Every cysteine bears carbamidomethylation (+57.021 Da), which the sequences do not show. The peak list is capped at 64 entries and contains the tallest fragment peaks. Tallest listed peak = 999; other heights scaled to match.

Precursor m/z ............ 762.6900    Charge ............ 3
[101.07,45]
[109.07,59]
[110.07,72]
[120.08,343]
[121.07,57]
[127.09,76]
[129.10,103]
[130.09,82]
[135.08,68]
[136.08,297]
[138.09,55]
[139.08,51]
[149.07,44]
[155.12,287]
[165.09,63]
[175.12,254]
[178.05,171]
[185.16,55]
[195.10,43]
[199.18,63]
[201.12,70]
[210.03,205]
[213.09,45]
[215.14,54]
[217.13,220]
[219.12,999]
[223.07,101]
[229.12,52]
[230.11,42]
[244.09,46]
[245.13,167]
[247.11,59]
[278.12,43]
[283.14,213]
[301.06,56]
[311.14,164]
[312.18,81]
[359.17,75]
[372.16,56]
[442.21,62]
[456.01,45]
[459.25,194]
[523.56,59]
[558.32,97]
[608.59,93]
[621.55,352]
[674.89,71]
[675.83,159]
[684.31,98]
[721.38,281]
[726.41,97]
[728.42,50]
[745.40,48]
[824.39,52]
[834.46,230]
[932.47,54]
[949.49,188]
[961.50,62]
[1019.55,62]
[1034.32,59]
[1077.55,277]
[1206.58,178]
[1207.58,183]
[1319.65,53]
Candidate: M[+15.9949]VPFNTCTLEQDLYVFHR
Reliability: fairly high, 90%
Share of listed intensity explained: 55%
Observed mass: 2285.048 Da
Order not fixed by the main ion series: M1-V2, P3-L9
Annotation: 101.07 = imm Q, 110.07 = imm H, 120.08 = imm F, 136.08 = imm Y, 175.12 = y1, 201.12 = int. DL-CO, 215.14 = int. TL, 217.13 = int. PF-CO, 219.12 = a2, 229.12 = int. DL, 244.09 = int. QD, 245.13 = int. PF, 247.11 = b2, 312.18 = y2, 359.17 = int. PFN, 459.25 = y3, 558.32 = y4, 721.38 = y5, 834.46 = y6, 932.47 = y7-NH3, 949.49 = y7, 1077.55 = y8, 1206.58 = y9, 1207.58 = y9 isotope

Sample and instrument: Taxonomy: Homo sapiens. Sample conditions: material: ejaculated spermatozoa. Enzymatic digestion was performed using trypsin. Fragmentation method: HCD.